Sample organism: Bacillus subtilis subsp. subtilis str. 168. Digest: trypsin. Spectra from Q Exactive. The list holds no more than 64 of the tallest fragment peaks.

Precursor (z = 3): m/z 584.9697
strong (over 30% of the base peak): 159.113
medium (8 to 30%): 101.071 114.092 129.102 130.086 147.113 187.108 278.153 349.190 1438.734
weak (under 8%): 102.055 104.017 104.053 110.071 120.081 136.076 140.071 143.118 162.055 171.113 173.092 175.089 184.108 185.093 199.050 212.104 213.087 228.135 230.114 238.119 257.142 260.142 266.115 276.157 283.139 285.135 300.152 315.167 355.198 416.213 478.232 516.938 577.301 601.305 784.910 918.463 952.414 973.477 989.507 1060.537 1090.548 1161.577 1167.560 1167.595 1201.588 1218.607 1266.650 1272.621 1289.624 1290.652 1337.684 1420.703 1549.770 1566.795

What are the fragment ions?
101.071 Imm-Q, 102.055 Imm-E, 104.053 Imm-M, 129.102 y1-H2O, 130.086 y1-NH3, 136.076 Imm-Y, 143.118 int AV-CO, 147.113 y1, 159.113 a2, 171.113 int AV, 173.092 int TA, 187.108 b2, 212.104 int QT-H2O, 228.135 int VQ, 230.114 int QT, 260.142 y2-H2O, 278.153 y2, 300.152 int VEA, 315.167 b3, 349.190 y3, 416.213 b4, 478.232 y4, 577.301 y5, 1266.650 y11, 1337.684 y12, 1438.734 y13, 1549.770 y14-NH3, 1566.795 y14

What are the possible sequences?
SVQTAVGDRYVVEAMK, 0.99